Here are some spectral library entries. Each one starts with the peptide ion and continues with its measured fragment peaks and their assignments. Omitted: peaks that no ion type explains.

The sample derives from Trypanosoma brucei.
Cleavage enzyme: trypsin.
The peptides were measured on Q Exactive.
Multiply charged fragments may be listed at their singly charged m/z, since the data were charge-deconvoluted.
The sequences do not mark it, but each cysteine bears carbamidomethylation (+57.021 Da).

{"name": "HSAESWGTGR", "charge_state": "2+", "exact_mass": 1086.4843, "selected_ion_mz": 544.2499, "Mz": [102.06, 110.07, 159.08, 159.09, 175.12, 197.10, 207.09, 217.08, 225.10, 390.21, 576.29, 663.32, 792.36, 863.40, 933.41, 950.43, 1087.49], "rel_int": [5, 100, 4, 8, 10, 5, 3, 2, 29, 4, 3, 18, 12, 46, 3, 66, 56], "annotation": ["E immonium", "H immonium", "SA internal", "W immonium", "y1", "a2", "b2-H2O", "ES internal", "b2", "y4", "y5", "y6", "y7", "y8", "y9-NH3", "y9", "prec"]}
Confidence in the match: 0.99

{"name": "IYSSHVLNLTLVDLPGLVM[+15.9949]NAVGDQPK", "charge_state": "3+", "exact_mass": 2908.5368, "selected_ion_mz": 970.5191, "Mz": [110.07, 129.10, 136.08, 147.11, 155.08, 187.14, 197.13, 213.16, 215.14, 244.17, 268.17, 328.19, 544.27, 643.34, 687.35, 828.42, 911.46, 914.48, 975.46, 1010.52, 1027.56, 1074.52, 1110.60, 1128.61, 1223.68, 1277.68, 1341.68], "rel_int": [8, 9, 11, 3, 8, 3, 4, 4, 8, 14, 11, 8, 17, 5, 9, 3, 4, 12, 13, 10, 13, 7, 27, 10, 7, 15, 100], "annotation": ["H immonium", "y1-H2O", "Y immonium", "y1", "PG internal", "LT-CO internal", "LT-H2O internal", "VL internal", "LT internal", "y2", "LPG internal", "LVD internal", "y5", "y6", "b6", "y8", "y9-CH4SO", "b8", "y9", "b9-NH3", "b9", "y10", "b10-H2O", "b10", "b11-H2O", "y13-CH4SO", "y13"]}
Confidence in the match: 0.99

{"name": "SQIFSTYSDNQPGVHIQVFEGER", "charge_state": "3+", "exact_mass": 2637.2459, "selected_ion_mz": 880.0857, "Mz": [101.07, 110.07, 120.08, 136.08, 175.12, 199.07, 216.10, 233.17, 261.16, 329.18, 361.18, 476.25, 490.23, 637.29, 736.37, 864.42, 977.50, 1073.50, 1114.56, 1147.02, 1367.71, 1478.73, 1609.80, 1707.80, 1794.83, 2058.95, 2423.15], "rel_int": [4, 4, 14, 8, 9, 6, 100, 6, 4, 32, 9, 4, 4, 11, 9, 16, 13, 6, 31, 5, 44, 17, 16, 6, 6, 6, 10], "annotation": ["Q immonium", "H immonium", "F immonium", "Y immonium", "y1", "b2-NH3", "b2", "IF-CO internal", "IF internal", "b3", "y3", "b4", "y4", "y5", "y6", "y7", "y8", "y19-NH3++", "y9", "y20-NH3++", "y12", "y13-NH3", "y14", "y15-NH3", "y16-NH3", "y18-NH3", "y21"]}
Confidence in the match: 0.99

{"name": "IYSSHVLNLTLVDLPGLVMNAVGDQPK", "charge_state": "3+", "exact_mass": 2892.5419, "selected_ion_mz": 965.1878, "Mz": [136.08, 155.08, 215.14, 244.17, 268.17, 328.19, 355.20, 367.23, 544.27, 612.34, 643.34, 687.35, 714.38, 800.43, 828.42, 914.48, 959.46, 1027.56, 1040.52, 1058.53, 1110.59, 1128.61, 1223.68, 1228.64, 1241.69, 1325.69, 1340.76, 1437.77, 1455.78, 1568.87], "rel_int": [9, 10, 5, 13, 13, 7, 5, 7, 18, 9, 11, 11, 8, 10, 15, 11, 30, 21, 7, 16, 51, 22, 6, 8, 11, 100, 7, 8, 16, 8], "annotation": ["Y immonium", "PG internal", "LT internal", "y2", "LPG internal", "LVD internal", "y3-NH3", "PGLV internal", "y5", "b11-H2O++", "y6", "b6", "y7", "b7", "y8", "b8", "y9", "b9", "y10-H2O", "y10", "b10-H2O", "b10", "b11-H2O", "y12", "b11", "y13", "b12", "b13-H2O", "b13", "b14"]}
Confidence in the match: 0.99